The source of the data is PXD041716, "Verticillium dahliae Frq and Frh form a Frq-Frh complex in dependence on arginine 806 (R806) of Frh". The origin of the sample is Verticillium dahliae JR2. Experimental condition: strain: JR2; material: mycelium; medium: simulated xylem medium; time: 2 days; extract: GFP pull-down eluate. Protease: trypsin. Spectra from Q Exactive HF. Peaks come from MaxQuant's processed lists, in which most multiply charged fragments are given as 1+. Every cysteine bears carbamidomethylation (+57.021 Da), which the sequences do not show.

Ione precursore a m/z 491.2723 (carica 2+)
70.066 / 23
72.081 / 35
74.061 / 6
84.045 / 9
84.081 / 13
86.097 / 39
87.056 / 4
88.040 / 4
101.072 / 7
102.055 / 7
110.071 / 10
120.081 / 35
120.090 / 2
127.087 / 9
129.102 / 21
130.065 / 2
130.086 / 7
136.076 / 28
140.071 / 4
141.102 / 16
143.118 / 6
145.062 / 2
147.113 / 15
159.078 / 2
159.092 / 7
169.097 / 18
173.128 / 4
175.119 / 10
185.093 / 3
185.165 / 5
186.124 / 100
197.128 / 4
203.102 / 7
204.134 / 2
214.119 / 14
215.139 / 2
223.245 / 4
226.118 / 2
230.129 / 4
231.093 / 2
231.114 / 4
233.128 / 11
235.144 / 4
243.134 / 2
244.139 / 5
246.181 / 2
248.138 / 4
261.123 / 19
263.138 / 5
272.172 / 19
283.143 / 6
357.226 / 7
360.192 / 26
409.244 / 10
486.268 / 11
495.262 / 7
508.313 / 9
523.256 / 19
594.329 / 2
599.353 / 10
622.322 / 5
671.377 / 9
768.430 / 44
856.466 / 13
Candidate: NVPYVYVK (99%)
Elemental formula: C48H72N10O12; Theoretical neutral mass: 980.5331 Da; Intensity explained: 57%; Backbone bonds with an ion: 6 of 7; Taxon: Verticillium dahliae; Measured neutral mass: 980.530 Da
Explained peaks: 147.11 [y1], 246.18 [y2], 409.24 [y3], 508.31 [y4], 671.38 [y5], 768.43 [y6], 214.12 [b2], 129.10 [y1-H2O], 130.09 [y1-NH3], 87.06 [a1], 186.12 [a2], 197.13 [internal VP], 233.13 [internal PY-CO], 235.14 [internal YV-CO], 261.12 [internal PY], 263.14 [internal YV], 360.19 [internal VPY], 523.26 [internal PYVY], 622.32 [internal PYVYV], 70.07 [immonium P], 72.08 [immonium V], 84.08 [immonium K-NH3], 136.08 [immonium Y]